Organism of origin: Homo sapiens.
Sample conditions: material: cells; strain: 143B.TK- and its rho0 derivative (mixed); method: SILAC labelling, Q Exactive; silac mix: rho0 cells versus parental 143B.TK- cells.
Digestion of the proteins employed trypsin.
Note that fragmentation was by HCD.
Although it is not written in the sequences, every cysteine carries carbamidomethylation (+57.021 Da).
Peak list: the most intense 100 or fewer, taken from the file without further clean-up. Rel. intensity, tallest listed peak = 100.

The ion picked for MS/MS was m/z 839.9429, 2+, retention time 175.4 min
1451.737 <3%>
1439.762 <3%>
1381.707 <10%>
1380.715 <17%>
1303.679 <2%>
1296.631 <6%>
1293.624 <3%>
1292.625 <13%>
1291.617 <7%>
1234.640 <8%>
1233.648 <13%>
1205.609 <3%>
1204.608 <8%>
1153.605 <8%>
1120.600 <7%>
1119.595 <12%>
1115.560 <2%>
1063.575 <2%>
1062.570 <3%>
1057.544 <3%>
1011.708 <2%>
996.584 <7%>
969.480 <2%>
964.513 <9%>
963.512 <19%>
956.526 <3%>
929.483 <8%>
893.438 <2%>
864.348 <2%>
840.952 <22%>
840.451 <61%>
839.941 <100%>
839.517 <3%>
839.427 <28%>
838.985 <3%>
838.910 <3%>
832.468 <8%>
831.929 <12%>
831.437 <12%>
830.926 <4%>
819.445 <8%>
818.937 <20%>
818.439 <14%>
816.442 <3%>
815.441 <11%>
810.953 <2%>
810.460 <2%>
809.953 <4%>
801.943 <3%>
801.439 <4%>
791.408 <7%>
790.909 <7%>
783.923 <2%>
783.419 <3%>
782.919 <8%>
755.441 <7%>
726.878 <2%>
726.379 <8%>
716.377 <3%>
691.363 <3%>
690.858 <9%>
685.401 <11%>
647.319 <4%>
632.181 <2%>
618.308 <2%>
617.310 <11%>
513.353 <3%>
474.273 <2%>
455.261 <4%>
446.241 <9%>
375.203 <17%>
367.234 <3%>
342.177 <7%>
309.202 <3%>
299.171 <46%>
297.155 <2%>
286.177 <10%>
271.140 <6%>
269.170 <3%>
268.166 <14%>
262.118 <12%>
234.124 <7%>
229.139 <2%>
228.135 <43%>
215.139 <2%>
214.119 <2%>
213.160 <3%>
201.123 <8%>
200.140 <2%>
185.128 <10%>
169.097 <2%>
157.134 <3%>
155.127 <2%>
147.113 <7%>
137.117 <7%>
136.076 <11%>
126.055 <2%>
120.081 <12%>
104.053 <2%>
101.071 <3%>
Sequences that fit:
#1 [+43.0058]-ALAFNGVMFGDRPLK, 0.99
PTMs: carbamylation on the N-terminus
Chemical formula: C76H119N21O20S
Calculated monoisotopic mass: 1677.8661 Da
Precursor error: +3.1 ppm
Intensity explained: 53%
Cleavages seen: 11 of 14
Protein's organism: Homo sapiens
Neutral mass: 1677.871 Da
Annotation: imm. M at 104.053 | imm. F at 120.081 | y1 at 147.113 | int. LA-CO at 157.134 | int. LA at 185.128 | a2 at 200.140 | b2 at 228.135 | b2 isotope at 229.139 | int. FN-CO at 234.124 | int. FN at 262.118 | int. NGV at 271.140 | b3 at 299.171 | b4 at 446.241 | y4 at 513.353 | b6 at 617.310 | b6 isotope at 618.308 | y6 at 685.401 | y12++ at 690.858 | y12++ isotope at 691.363 | b7 at 716.377 | y13++ at 726.379 | y13++ isotope at 726.878 | y14++ at 782.919 | y14++ isotope at 783.419 | y14++ 2nd isotope at 783.923 | y7-NH3 at 815.441 | y7-NH3 isotope at 816.442 | precursor-H2O++ at 830.926 | precursor-NH3++ at 831.437 | y7 at 832.468 | precursor++ at 839.941 | y8 at 963.512 | y8 isotope at 964.513 | y9 at 1062.570 | y9 isotope at 1063.575 | y10 at 1119.595 | y10 isotope at 1120.600 | y11 at 1233.648 | y12 at 1380.715 | y12 isotope at 1381.707 | y13 at 1451.737